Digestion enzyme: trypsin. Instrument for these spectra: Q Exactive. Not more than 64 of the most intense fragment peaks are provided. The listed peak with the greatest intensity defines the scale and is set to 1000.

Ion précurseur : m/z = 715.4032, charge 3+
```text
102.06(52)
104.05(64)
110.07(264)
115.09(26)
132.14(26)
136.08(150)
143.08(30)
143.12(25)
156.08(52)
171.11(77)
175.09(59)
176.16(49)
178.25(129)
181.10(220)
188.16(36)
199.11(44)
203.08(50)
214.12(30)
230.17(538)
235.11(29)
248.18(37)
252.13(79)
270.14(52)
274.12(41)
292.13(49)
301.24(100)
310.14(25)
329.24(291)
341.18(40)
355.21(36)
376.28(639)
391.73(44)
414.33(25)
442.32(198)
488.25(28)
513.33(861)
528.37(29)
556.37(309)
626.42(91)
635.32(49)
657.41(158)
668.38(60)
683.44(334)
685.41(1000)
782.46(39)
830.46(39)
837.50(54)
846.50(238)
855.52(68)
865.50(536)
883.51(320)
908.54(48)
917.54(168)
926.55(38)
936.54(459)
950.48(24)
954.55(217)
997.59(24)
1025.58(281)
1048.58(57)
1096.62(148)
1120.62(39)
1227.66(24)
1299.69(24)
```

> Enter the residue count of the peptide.
A total of 16 residues.

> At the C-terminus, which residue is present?
K, that is, lysine.

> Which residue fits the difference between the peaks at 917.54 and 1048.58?
The gap comes to 131.04. The residue that fits is methionine (M), residue mass 131.04.

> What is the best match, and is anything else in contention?
#1 (+229.16)-VINEPTAAAMAYGLHK(+229.16) 99%

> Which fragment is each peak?
376.28 y1, 513.33 y2, 626.42 y3, 683.44 y4, 846.50 y5, 917.54 y6, 1048.58 y7, 329.24 b1, 442.32 b2, 556.37 b3, 685.41 b4, 782.46 b5, 883.51 b6, 954.55 b7, 1025.58 b8, 1096.62 b9, 1227.66 b10, 668.38 b4-NH3, 865.50 b6-H2O, 936.54 b7-H2O, 301.24 a1, 414.33 a2, 528.37 a3, 657.41 a4, 855.52 a6, 926.55 a7, 997.59 a8, 115.09 int(AA-CO), 143.08 int(AA), 143.12 int(GL-CO), 171.11 int(GL), 175.09 int(AM-CO), 181.10 int(PT-H2O), 199.11 int(PT), 203.08 int(AM), 214.12 int(AAA), 235.11 int(AY), 252.13 int(PTA-H2O), 270.14 int(PTA), 274.12 int(AAM), 292.13 int(AYG), 341.18 int(PTAA), 102.06 E immonium, 104.05 M immonium, 110.07 H immonium, 136.08 Y immonium, 230.17 intact tag